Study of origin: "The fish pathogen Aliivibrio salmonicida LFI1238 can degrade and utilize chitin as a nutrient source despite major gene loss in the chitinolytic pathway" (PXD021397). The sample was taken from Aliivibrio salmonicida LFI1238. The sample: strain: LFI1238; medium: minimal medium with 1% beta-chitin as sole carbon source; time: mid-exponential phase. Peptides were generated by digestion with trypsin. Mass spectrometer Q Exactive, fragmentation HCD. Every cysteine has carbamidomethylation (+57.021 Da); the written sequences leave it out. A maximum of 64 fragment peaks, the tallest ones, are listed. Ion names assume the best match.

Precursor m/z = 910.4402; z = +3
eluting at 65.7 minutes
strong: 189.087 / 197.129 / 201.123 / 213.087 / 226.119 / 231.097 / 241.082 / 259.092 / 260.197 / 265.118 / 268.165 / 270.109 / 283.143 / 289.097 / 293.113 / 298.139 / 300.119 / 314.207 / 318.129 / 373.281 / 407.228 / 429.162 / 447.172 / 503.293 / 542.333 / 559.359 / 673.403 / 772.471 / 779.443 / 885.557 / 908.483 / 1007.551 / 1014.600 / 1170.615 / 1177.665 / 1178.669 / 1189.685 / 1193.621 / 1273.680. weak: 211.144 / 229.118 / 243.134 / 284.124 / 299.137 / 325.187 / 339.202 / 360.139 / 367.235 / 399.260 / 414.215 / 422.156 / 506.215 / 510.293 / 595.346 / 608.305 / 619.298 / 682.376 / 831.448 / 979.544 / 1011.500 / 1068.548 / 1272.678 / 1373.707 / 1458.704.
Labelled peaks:
y2 +LK: 260.197
y4 +SY: 510.293
y8: 979.544
y10 +PI: 1189.685
y10^2: 595.346
b2 +YE: 293.113
a2: 265.118
First choice: YETFKDFYGMEEPIEQIVSYLK
Est. probability: 60%
Not ruled out: another sequence or form [40%]
Observed mass: 2728.299 Da